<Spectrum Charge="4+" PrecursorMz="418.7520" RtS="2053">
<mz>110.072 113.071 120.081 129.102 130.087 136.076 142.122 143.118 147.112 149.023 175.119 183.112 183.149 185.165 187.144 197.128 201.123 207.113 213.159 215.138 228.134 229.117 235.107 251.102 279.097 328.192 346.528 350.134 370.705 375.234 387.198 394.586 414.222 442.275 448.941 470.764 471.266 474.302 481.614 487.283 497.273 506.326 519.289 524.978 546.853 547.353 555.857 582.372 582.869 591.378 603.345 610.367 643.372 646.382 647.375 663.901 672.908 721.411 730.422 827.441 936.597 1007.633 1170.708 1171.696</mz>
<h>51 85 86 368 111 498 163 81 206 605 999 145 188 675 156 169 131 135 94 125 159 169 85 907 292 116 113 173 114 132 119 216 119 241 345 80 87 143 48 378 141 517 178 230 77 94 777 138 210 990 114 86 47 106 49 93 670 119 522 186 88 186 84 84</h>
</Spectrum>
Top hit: VIDYAVKIRVKPDR
Estimated confidence: secure, 99%
Cleavages seen: 9 of 13
Taxon: Homo sapiens
Residues the ladder does not order: I8-K11, P12-D13
Matched peaks: 136.08 imm. Y | 175.12 y_1 | 185.17 a_2 | 201.12 internal ID-CO | 207.11 internal YA-CO | 213.16 b_2 | 229.12 internal ID | 235.11 internal YA | 251.10 internal DY-CO | 279.10 internal DY | 350.13 internal DYA | 387.20 y_3 | 394.59 y_10+++ | 442.28 y_7++ | 448.94 y_11+++ | 487.28 y_12+++ | 506.33 y_8++ | 524.98 y_13+++ | 546.85 y_9-H2O++ | 547.35 y_9-H2O++ isotope | 555.86 y_9++ | 582.37 y_10-H2O++ | 582.87 y_10-NH3++ | 591.38 y_10++ | 663.90 y_11-H2O++ | 672.91 y_11++ | 721.41 y_12-H2O++ | 730.42 y_12++

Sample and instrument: Taxon: Homo sapiens. Proteins were proteolysed with trypsin. Precursors were fragmented using HCD.